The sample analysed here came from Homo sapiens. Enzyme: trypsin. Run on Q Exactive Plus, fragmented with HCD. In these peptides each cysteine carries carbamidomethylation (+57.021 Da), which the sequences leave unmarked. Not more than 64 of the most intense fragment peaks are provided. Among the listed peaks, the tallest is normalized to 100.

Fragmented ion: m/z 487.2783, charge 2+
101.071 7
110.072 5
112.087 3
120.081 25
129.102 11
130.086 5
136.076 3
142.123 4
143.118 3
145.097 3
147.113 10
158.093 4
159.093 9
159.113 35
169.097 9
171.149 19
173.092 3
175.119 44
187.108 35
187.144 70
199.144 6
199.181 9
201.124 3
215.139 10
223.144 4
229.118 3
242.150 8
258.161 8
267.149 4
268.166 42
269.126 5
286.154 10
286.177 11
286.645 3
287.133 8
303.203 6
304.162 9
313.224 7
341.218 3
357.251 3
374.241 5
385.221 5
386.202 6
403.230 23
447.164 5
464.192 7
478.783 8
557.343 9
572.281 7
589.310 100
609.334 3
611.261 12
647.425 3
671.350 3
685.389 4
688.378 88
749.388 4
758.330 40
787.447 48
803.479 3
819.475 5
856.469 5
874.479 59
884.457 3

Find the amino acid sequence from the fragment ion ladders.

The precursor at m/z 487.2783 with charge 2+ has a neutral mass of 972.542 Da.

The y series goes from the C-terminus, and its starting value is water plus a proton (19.018):
y1 175.119: +156.101 = R
y2 304.162: +129.043 = E
y3 403.230: +99.068 = V
y4 589.310: +186.080 = W
y5 688.378: +99.068 = V
y6 787.447: +99.069 = V
y7 874.479: +87.032 = S
Last y ion to whole peptide (MH+): 99.07 = V

b ions: N-terminus first, starting mass one proton (1.007):
b2 187.108: +186.101 = a gap consistent with S + V
b3 286.177: +99.069 = V

The matched sequence, VSVVWVER, has a theoretical mass of 972.539 Da.

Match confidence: high, 99%
Peak assignments:
mz,ion
112.09,imm(R-NH3)
158.09,y1-NH3
159.09,imm(W)
159.11,a2
169.10,b2-H2O
171.15,internal VV-CO
175.12,y1
187.11,b2
199.14,internal VV
201.12,internal VE-CO
229.12,internal VE
268.17,b3-H2O
286.15,y2-H2O
286.18,b3
286.65,y4-NH3++
287.13,y2-NH3
304.16,y2
385.22,y3-H2O
386.20,y3-NH3
403.23,y3
572.28,y4-NH3
589.31,y4
671.35,y5-NH3
688.38,y5
787.45,y6
856.47,y7-H2O
874.48,y7